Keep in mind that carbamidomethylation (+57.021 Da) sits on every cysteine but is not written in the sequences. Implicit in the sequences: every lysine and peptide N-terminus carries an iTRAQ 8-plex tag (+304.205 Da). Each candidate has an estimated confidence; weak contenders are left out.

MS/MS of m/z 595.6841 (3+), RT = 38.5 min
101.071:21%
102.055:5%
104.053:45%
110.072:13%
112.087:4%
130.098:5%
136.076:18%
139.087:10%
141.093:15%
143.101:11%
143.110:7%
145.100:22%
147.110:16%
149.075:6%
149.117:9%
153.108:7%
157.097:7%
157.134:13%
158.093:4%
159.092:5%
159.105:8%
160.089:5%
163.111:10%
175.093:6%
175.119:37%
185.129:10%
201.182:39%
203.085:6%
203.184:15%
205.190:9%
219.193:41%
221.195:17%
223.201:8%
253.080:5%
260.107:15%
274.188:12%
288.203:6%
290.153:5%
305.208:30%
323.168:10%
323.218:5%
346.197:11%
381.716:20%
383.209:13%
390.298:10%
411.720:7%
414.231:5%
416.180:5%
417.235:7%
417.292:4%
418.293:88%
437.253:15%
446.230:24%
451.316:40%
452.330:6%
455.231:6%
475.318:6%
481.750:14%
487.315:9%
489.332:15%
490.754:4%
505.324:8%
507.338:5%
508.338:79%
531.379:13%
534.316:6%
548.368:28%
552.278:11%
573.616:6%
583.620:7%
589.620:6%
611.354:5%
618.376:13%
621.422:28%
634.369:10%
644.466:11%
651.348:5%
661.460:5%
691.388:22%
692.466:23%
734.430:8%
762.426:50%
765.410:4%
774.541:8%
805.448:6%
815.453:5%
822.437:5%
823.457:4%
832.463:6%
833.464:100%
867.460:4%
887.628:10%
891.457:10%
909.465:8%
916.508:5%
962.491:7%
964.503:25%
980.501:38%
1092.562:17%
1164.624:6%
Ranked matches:
#1 LAEM(ox)GSAIALGK - 99%
Modifications: oxidation on M4; Backbone bonds with an ion: 11 of 11; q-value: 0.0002; Residues the ladder does not order: none
Annotated peaks:
102.055 → E immonium
104.053 → M immonium
390.298 → a_1
418.293 → b_1
451.316 → y_1
489.332 → b_2
508.338 → y_2
618.376 → b_3
621.422 → y_3
692.466 → y_4
765.410 → b_4
822.437 → b_5
891.457 → b_6-H2O
909.465 → b_6
916.508 → b_7-CH4SO
962.491 → b_7-H2O
980.501 → b_7
1164.624 → b_9

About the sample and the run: This sample is of Penaeus vannamei origin. Sample conditions: material: hepatopancreas; treatment: white spot syndrome virus infection; time: 12 h post infection. Digestion was done with trypsin. Tandem mass spectra were obtained on Q Exactive HF.